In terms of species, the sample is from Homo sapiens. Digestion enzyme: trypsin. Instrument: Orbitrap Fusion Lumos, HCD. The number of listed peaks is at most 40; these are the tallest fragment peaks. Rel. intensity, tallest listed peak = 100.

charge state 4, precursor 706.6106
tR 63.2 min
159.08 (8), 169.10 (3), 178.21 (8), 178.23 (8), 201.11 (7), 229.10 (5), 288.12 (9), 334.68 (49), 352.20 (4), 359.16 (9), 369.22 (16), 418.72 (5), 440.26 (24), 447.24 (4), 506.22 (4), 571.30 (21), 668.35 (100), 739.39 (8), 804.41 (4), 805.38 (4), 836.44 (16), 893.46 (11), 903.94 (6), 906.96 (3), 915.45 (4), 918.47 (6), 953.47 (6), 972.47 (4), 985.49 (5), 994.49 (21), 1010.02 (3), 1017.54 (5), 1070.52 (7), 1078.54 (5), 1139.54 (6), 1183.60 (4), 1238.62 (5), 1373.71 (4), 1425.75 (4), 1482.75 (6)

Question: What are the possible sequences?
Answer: SAEAFGK(+114.04)IVAERPGTNSTGPAPMAPPR
Estimated confidence: firm
Other candidates: none in contention

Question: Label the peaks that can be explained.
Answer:
m/z 159.08: b2
m/z 169.10: internal PA
m/z 201.11: internal PM-CO
m/z 229.10: internal PM
m/z 288.12: b3
m/z 334.68: y6^2+
m/z 352.20: y3-NH3
m/z 359.16: b4
m/z 369.22: y3
m/z 418.72: y8^2+
m/z 440.26: y4
m/z 447.24: y9^2+
m/z 506.22: b5
m/z 571.30: y5
m/z 668.35: y6
m/z 739.39: y7
m/z 805.38: b7
m/z 836.44: y8
m/z 893.46: y9
m/z 903.94: y18^2+
m/z 915.45: b17^2+
m/z 918.47: b8
m/z 953.47: y19^2+
m/z 985.49: b19-H2O^2+
m/z 994.49: b19^2+
m/z 1010.02: y20^2+
m/z 1017.54: b9
m/z 1078.54: b21^2+
m/z 1373.71: b12

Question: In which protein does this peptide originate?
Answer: Transcription intermediary factor 1-beta (TRIM28, Q13263), residues 401 to 427.

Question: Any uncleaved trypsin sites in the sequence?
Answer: Zero.

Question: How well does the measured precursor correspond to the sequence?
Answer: The mass error is 0.0 ppm, as the calculated m/z is 706.6106.

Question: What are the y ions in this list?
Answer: y3, y4, y5, y6, y7, y8, y9, y18, y19 and y20.